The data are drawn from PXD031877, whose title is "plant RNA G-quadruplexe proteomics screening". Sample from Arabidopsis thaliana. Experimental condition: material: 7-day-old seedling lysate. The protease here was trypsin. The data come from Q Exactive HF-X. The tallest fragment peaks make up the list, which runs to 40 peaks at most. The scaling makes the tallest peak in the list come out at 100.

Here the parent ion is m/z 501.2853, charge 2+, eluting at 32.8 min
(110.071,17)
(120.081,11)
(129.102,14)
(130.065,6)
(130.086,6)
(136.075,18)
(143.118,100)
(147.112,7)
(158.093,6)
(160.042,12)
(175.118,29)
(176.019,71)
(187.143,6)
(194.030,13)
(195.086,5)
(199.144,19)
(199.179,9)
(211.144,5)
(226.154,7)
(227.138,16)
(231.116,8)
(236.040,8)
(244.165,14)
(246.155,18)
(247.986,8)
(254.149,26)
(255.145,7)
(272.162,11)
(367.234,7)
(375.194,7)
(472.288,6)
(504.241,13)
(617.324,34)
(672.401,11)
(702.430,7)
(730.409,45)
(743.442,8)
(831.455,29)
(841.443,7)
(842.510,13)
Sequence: [Carbamidomethyl]-LTIIEEAR
Match confidence: highly likely
Mods: carbamidomethylation on the N-terminus
Formula: C43H76N12O15
Theoretical neutral mass: 1000.5553 Da
Precursor mass error: +0.7 ppm
Share of listed intensity explained: 51%
Observed mass: 1000.556 Da
Order taken from the database: none
Peak labels:
175.12,y1
246.16,y2
375.19,y3
504.24,y4
617.32,y5
730.41,y6
831.46,y7
272.16,b2
158.09,y1-NH3
254.15,b2-H2O
367.23,b3-H2O
143.12,a1
244.17,a2